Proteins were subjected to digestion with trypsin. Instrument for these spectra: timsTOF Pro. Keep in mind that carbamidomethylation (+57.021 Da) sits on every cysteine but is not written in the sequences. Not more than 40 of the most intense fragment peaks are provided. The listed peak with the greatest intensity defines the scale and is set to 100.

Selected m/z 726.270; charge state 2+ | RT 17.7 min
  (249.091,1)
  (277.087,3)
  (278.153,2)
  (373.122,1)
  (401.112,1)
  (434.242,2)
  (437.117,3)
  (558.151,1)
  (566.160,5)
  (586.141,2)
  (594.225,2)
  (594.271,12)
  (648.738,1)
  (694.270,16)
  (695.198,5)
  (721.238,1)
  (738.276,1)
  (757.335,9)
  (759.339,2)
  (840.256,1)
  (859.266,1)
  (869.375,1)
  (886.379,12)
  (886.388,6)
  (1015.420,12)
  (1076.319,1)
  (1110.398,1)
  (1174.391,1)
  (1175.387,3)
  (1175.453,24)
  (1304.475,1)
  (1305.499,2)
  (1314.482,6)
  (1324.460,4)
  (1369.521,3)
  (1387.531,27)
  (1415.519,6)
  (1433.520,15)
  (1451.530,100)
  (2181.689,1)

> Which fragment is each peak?
278.153,y2 +MK
434.242,y4 +GV
594.271,y5 +C
757.335,y6 +Y
886.379,y7 +E
1015.420,y8 +E
1175.453,y9 +C
1304.475,y10 +E
277.087,b2 +M[+15.9949]E
437.117,b3 +C
566.160,b4 +E
695.198,b5 +E
1174.391,b9
840.256,b6-18
249.091,a2
694.270,precursor-64^2+
1451.530,precursor

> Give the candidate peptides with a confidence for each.
M[+15.9949]ECEEYCGVMK
Probability: 0.99
Other candidates: none found

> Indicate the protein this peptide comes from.
Protein AMBP (ambp, A0A8C7QIN5, Oncorhynchus mykiss), residues 335 to 345 (other genes whose proteins hold it: 1).

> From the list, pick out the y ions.
y2, y4, y5, y6, y7, y8, y9 and y10.

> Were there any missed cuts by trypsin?
No missed sites.

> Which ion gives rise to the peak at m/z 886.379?
mz=886.379; ion=y7; description=the last 7 residues (EYCGVMK), charge 1+